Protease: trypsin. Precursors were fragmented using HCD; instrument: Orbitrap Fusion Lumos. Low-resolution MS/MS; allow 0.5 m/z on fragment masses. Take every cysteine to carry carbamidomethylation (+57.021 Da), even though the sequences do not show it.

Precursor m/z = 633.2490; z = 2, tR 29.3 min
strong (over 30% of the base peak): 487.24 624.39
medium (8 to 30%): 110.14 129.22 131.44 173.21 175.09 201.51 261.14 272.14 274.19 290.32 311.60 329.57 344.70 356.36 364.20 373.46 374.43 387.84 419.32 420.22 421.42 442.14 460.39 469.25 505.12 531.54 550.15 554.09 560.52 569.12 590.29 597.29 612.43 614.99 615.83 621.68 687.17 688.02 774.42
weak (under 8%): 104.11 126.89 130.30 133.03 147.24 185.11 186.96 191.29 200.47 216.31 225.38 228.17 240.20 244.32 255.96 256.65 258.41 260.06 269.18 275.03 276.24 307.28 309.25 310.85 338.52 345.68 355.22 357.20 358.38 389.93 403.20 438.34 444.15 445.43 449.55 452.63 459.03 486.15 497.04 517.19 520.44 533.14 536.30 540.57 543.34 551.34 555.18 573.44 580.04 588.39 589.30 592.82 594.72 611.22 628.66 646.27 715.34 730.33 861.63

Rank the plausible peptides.
EGSMSSHMEDR
Est. probability: 0.99

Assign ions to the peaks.
175.09 is y1 | 290.32 is y2 | 419.32 is y3 | 550.15 is y4 | 687.17 is y5 | 774.42 is y6 | 387.84 is y6^2 | 186.96 is b2 | 274.19 is b3 | 272.14 is y2-18 | 624.39 is p-18^2 | 104.11 is imm(M) | 110.14 is imm(H) | 551.34 is y4 isotope | 688.02 is y5 isotope